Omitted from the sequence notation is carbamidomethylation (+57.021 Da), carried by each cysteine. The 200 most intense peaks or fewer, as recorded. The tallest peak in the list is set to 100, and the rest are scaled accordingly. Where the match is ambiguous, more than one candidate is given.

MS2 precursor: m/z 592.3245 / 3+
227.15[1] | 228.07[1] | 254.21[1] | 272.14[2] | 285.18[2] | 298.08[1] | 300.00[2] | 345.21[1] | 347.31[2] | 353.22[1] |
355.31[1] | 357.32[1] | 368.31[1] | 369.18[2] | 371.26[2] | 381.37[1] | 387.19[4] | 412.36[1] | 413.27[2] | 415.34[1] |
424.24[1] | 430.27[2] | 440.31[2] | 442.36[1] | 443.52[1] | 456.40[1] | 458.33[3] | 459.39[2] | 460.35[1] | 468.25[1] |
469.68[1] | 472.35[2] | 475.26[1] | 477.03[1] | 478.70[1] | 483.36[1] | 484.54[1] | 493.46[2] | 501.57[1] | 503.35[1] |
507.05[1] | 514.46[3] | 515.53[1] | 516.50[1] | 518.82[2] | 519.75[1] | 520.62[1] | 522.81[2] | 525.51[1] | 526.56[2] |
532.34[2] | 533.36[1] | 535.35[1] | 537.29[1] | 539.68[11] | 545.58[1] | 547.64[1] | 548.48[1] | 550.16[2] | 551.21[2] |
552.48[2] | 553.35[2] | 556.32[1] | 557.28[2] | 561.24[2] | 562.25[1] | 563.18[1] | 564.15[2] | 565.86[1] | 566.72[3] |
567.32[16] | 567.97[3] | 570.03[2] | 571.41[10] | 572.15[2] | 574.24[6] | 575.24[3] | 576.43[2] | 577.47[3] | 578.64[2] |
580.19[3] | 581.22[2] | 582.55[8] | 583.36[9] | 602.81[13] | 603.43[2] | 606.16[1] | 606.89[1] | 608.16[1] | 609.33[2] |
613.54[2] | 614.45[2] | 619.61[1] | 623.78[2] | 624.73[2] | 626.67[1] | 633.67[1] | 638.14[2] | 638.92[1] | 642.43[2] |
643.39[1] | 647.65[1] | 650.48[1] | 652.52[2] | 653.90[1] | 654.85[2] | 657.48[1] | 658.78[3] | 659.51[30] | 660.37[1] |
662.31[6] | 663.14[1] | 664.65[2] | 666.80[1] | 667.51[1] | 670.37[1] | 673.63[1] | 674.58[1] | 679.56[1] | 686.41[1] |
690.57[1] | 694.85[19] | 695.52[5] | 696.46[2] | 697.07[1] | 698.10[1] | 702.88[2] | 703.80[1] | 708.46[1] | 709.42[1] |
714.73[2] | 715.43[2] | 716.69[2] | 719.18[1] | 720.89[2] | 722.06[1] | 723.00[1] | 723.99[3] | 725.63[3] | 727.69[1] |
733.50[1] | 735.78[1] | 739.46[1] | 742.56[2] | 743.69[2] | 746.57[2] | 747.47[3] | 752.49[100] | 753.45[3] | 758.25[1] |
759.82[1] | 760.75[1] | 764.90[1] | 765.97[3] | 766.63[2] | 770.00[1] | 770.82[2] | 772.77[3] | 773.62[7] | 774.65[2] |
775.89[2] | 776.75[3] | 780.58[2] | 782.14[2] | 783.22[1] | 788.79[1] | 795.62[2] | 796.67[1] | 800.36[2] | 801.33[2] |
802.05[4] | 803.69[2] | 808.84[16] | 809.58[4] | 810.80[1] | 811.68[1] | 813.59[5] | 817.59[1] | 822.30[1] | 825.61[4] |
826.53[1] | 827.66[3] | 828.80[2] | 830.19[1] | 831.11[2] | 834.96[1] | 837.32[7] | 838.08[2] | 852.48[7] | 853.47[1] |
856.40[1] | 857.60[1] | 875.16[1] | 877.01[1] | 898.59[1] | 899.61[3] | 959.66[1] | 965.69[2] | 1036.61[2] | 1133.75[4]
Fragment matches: b(4)+ 387.19, b(5)+ 458.33, y(16)+++ 539.68, y(11)++ 567.32, b(6)+ 571.41, y(12)++ 602.81, y(5)+ 609.33, b(7)+ 642.43, b(14)++ 652.52, y(13)++ 659.51, y(14)++ 694.85, y(15)++ 752.49, y(16)++ 808.84, y(8)+ 852.48, y(8)+ 13C 853.47, y(11)+ 1133.75
Best hit: TGIDALAPALGSVHGPYK[Label:13C(6)15N(2)]
Reliability: secure
Molecular formula: C74[13C]6H127N19[15N]2O24; Mass error: +0.7 ppm; Share of listed intensity explained: 42%; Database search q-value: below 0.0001; Organism: Staphylococcus aureus; Measured neutral mass: 1773.952 Da

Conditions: The sample was obtained from Staphylococcus aureus subsp. aureus str. Newman. The digestion used trypsin. For these spectra the fragmentation method was CID. Fragment tolerance: 0.5 m/z.